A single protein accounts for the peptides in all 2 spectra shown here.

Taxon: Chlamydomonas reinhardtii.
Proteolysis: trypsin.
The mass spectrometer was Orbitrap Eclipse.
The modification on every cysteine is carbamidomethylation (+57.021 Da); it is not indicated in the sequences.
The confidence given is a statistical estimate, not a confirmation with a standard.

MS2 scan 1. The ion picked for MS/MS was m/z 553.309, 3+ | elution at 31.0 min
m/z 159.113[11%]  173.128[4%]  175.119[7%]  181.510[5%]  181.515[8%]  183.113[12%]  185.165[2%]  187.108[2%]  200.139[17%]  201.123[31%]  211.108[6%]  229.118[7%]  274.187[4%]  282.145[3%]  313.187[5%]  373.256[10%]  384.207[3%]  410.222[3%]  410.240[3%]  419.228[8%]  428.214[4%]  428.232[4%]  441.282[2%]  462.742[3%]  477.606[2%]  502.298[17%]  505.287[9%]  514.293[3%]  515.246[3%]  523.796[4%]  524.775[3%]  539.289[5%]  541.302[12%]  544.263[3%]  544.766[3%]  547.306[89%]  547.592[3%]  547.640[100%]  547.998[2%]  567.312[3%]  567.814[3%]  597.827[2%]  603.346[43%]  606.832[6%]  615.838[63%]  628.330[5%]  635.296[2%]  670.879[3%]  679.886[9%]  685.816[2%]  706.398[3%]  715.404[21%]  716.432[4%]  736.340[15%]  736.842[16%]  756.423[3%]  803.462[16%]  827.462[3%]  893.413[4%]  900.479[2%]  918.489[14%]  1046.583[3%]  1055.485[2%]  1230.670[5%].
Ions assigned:
m/z 175.12: y1+ +R
m/z 274.19: y2+ +V
m/z 373.26: y3+ +V
m/z 502.30: y4+ +E
m/z 603.35: y5+ +T
m/z 716.43: y6+ +L
m/z 803.46: y7+ +S
m/z 918.49: y8+ +D
m/z 1046.58: y9+ +K
m/z 523.80: y9++
m/z 567.31: y10++ +S
m/z 1230.67: y11+ +P
m/z 615.84: y11++
m/z 679.89: y12++ +K
m/z 715.40: y13++ +A
m/z 229.12: b2+ +EV
m/z 428.23: b8++
m/z 900.48: y8-H2O+
m/z 606.83: y11-H2O++
m/z 670.88: y12-H2O++
m/z 706.40: y13-H2O++
m/z 756.42: y14-NH3++
m/z 211.11: b2-H2O+
m/z 282.15: b3-H2O+
m/z 410.24: b4-H2O+
m/z 419.23: b8-H2O++
m/z 462.74: b9-H2O++
m/z 201.12: a2+
m/z 547.31: prec-H2O+++
m/z 200.14: AK internal
m/z 313.19: KPS internal
m/z 428.21: PSKD internal
m/z 441.28: KPSK internal
m/z 515.25: PSKDS internal
m/z 628.33: PSKDSL internal
m/z 547.64: prec-H2O+++ iso1
m/z 567.81: y10++ iso1
Possible identities:
* EVAKPSKDSLTEVVR, 99%

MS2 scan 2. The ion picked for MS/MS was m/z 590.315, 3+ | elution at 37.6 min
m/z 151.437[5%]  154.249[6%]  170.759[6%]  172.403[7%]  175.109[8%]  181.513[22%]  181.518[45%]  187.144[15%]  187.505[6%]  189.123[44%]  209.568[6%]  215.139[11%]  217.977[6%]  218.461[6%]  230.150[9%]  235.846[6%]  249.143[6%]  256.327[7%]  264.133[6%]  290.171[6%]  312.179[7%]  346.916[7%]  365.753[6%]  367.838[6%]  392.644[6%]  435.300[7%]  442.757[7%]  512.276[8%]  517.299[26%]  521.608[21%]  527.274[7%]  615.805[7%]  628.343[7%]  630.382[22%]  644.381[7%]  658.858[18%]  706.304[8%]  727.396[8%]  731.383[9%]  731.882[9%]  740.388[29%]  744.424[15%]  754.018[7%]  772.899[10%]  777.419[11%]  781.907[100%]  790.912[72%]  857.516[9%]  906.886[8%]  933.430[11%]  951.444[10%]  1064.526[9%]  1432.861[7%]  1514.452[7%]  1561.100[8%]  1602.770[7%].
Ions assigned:
m/z 189.12: y2+ +LG
m/z 290.17: y3+ +T
m/z 230.15: b2+ +TK
m/z 517.30: b5+ +STV
m/z 630.38: b6+ +I
m/z 744.42: b7+ +N
m/z 857.52: b8+ +L
m/z 658.86: b12++
m/z 740.39: b13++ +Y
m/z 790.91: b14++ +T
m/z 727.40: b7-NH3+
m/z 731.38: b13-H2O++
m/z 731.88: b13-NH3++
m/z 781.91: b14-H2O++
m/z 187.14: TL-CO internal
m/z 215.14: TL internal
Possible identities:
* TKSTVINLDKESYTLG, 99%

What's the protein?
NADP-dependent glyceraldehyde-3-phosphate dehydrogenase (CHLRE_12g556600v5, A0A2K3D5S6).

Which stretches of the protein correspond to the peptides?
EVAKPSKDSLTEVVR (103-117), TKSTVINLDKESYTLG (483-498).

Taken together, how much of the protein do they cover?
31 of 498 residues (6%).